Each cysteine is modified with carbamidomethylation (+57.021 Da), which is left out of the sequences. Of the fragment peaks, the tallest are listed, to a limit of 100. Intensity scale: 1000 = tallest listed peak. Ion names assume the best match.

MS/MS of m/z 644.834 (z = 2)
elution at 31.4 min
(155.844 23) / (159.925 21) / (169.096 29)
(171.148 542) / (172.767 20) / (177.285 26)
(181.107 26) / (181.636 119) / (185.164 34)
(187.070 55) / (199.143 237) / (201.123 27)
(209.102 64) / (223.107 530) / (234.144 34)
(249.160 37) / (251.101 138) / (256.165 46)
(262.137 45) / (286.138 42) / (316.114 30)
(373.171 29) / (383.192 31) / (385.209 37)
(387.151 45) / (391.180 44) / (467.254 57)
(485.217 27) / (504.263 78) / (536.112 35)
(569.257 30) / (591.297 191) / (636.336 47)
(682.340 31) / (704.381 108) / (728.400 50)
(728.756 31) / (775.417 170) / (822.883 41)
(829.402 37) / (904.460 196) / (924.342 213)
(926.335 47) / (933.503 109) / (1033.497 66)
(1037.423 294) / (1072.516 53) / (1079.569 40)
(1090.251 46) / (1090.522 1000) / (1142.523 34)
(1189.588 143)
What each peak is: a(2) (171.148), int GE (187.070), b(2) (199.143), int LS (201.123), b(3) (256.165), y(2) (262.137), int VGE (286.138), int GEE (316.114), y(3)-H2O (373.171), b(4) (385.209), int GEEA (387.151), y(3) (391.180), y(4) (504.263), y(5) (591.297), y(6) (704.381), y(7) (775.417), y(8) (904.460), y(9) (1033.497), y(10)-H2O (1072.516), y(10) (1090.522), y(11) (1189.588)
Peptide: VVGEEALSIEDK [99%]
Calculated mass: 1287.6558 Da | Intensity explained: 58% | Protein match: V-type proton ATPase subunit B (VMA2, P16140) | Residues: 419-430 | Protein's organism: Saccharomyces cerevisiae | Observed mass: 1287.653 Da | Specificity: one end was not made by the enzyme

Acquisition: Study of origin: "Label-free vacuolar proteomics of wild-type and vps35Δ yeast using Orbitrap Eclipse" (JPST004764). The biological source of the sample is Saccharomyces cerevisiae. Experimental condition: strain: BY4741; material: isolated vacuoles; genotype: wild type; time: stationary phase. The proteins had been digested by trypsin. These are HCD spectra acquired on Orbitrap Eclipse.